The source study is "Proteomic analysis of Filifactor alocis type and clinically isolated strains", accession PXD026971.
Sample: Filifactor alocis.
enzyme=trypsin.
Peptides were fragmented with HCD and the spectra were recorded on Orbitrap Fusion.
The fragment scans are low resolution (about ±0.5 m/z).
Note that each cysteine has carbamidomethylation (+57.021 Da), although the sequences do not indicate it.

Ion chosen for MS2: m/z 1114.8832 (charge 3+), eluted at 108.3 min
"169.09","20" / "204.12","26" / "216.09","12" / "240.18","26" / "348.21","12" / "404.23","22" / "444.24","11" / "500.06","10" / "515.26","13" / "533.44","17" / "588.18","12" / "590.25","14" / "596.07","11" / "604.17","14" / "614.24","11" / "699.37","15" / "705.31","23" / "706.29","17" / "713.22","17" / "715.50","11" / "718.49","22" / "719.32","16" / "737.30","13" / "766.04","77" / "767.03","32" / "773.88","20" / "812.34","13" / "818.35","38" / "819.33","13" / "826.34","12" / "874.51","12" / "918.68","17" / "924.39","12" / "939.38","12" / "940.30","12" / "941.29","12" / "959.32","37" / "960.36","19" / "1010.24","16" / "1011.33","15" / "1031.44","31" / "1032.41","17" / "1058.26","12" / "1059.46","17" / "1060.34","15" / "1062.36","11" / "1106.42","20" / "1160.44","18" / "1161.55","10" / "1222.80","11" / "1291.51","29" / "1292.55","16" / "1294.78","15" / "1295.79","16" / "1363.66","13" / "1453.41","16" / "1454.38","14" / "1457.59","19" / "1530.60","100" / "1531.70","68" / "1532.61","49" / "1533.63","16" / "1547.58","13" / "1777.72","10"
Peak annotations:
204.12: y2 +GK
404.23: y4 +TV
604.17: y6 +AE
705.31: y7 +T
818.35: y8 +L
1031.44: y10 +NV
1160.44: y11 +E
1291.51: y12 +M
1530.60: y15 +PAA
766.04: y15^2
1295.79: y24^2
939.38: b7
1010.24: b8 +A
1453.41: b12
515.26: y5-H2O
588.18: b5-H2O
819.33: y8 M+1
1032.41: y10 M+1
1161.55: y11 M+1
1292.55: y12 M+1
1454.38: b12 M+1
1531.70: y15 M+1
Putative IDs:
* ITM[Oxidation]DEFWALNTDIFVPAAMENVLTAETVGK, probability 75%
* ITMDEFW[Oxidation]ALNTDIFVPAAMENVLTAETVGK, probability 15%
These differ only in where the modification sits.
From protein: Glutamate dehydrogenase (gluD, D6GU59) | Location: 285-314 | Organism: Filifactor alocis | Measured neutral mass: 3341.628 Da